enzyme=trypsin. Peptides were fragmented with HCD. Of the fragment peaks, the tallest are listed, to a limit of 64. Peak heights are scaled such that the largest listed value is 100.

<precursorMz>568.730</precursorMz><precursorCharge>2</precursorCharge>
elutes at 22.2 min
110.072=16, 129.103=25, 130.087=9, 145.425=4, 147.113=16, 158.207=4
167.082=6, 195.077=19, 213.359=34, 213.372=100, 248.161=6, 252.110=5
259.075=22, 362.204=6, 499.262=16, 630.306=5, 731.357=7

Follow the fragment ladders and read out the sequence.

The precursor ion (m/z 568.730, charge 2+) has a neutral mass of 1135.445 Da.

y series (read from the C-terminus; start 19.018, water plus a proton):
y1 147.113: +128.095 = K
y2 248.161: +101.048 = T
y3 362.204: +114.043 = N
y4 499.262: +137.058 = H
y5 630.306: +131.044 = M
y6 731.357: +101.051 = T
Remaining mass between the last y ion and MH+: 405.10 = an unresolved gap

Combined: [405.10]TMHNTK. These steps give only the mass of each gap.

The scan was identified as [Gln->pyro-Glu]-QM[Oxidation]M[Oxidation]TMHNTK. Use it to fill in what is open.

The gap of 405.10 is [Gln->pyro-Glu]-QM[Oxidation]M[Oxidation], calculated 405.103.
Calculated mass 1135.446 Da; observed 1135.445 Da.

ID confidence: firm
Labelled peaks:
110.072 imm(H)
129.103 y1-H2O+
130.087 y1-NH3+
147.113 y1+
195.077 b2-CH4SO+
248.161 y2+
259.075 b2+
362.204 y3+
499.262 y4+
630.306 y5+
731.357 y6+